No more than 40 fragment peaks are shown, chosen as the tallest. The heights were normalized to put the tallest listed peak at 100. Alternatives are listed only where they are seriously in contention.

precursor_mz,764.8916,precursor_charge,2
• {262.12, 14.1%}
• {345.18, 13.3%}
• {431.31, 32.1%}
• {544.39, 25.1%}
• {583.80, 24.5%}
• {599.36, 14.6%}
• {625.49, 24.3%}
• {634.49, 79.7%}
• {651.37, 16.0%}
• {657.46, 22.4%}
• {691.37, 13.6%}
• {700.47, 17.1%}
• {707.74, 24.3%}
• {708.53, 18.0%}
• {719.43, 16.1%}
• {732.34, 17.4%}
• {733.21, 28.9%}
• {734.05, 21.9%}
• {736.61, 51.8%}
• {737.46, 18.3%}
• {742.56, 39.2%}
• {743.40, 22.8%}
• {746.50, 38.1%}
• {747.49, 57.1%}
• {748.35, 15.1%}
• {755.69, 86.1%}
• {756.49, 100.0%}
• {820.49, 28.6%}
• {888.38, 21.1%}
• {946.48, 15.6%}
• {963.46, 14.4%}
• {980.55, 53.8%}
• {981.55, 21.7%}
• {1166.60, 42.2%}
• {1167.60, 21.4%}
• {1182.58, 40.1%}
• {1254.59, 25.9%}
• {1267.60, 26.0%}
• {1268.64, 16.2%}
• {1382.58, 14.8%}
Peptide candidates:
* NFTWC(+57.02)YLLRQK: 0.99
Chemical formula: C71H105N19O17S
Matched intensity: 49%
Backbone bonds with an ion: 9 of 10
Observed mass: 1527.769 Da
Peptide ends: one end was not made by the enzyme
Residues the ladder does not order: N1-F2
Peaks accounted for:
* 262.12 = b2
* 345.18 = b3-H2O
* 431.31 = y3
* 544.39 = y4
* 583.80 = y8++
* 625.49 = y9-H2O++
* 634.49 = y9++
* 657.46 = y5
* 755.69 = precursor-H2O++
* 820.49 = y6
* 963.46 = y7-NH3
* 980.55 = y7
* 981.55 = y7 M+1
* 1166.60 = y8
* 1167.60 = y8 M+1
* 1254.59 = b9
* 1267.60 = y9
* 1268.64 = y9 M+1
* 1382.58 = b10

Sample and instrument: Sample conditions: run type: standard; material: synthetic tryptic peptide pool. Note that the data were acquired on Orbitrap Fusion ETD with CID fragmentation. Expect fragment mass errors of up to 0.5 m/z. Material: synthetic peptides.